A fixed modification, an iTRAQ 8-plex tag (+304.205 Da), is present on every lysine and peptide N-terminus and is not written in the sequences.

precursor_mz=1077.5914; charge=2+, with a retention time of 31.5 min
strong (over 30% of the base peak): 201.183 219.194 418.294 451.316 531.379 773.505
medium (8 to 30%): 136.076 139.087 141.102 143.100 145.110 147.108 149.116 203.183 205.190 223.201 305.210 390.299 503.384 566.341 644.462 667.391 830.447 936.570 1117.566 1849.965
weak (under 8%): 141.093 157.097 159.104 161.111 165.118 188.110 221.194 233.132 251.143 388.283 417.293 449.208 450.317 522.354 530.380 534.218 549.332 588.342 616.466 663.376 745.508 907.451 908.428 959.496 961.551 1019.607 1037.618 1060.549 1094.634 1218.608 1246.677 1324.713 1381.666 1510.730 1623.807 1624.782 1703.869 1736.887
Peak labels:
451.316 → y1
566.341 → y2
667.391 → y3
830.447 → y4
959.496 → y5
1060.549 → y6
1117.566 → y7
1218.608 → y8
1381.666 → y9
1510.730 → y10
1623.807 → y11
1736.887 → y12
418.294 → b1
531.379 → b2
644.462 → b3
773.505 → b4
936.570 → b5
1037.618 → b6
1094.634 → b7
1324.713 → b9
1703.869 → b12
1019.607 → b6-H2O
390.299 → a1
503.384 → a2
616.466 → a3
745.508 → a4
136.076 → Y immonium
305.210 → cleaved tag
Suggested sequence: LLLEYTGTEYTDK
Probability correct: 0.99
PTMs: only the fixed ones | Monoisotopic mass: 2153.1717 Da | Precursor mass error: -1.6 ppm | Explained intensity: 55% | Cleavages seen: 12 of 12 | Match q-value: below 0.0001 | Protein: glutathione transferase (A0A3Q1EE70) | Location: 146-158 | Precursor neutral mass: 2153.168 Da | Stretches of unproven order: none

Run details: The biological material was derived from Acanthochromis polyacanthus. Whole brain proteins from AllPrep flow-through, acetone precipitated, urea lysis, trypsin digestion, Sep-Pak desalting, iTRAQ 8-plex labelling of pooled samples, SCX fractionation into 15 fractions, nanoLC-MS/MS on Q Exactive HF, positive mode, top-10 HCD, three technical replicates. The sample: material: whole brain; time: juvenile, 5 weeks old; extract: protein, tryptic peptides, SCX fractionated; mixed channels: control and elevated CO2 (short-term, long-term, inter-generational) for sensitive and tolerant parental phenotypes. The digestion used trypsin. Instrument of acquisition: Q Exactive HF.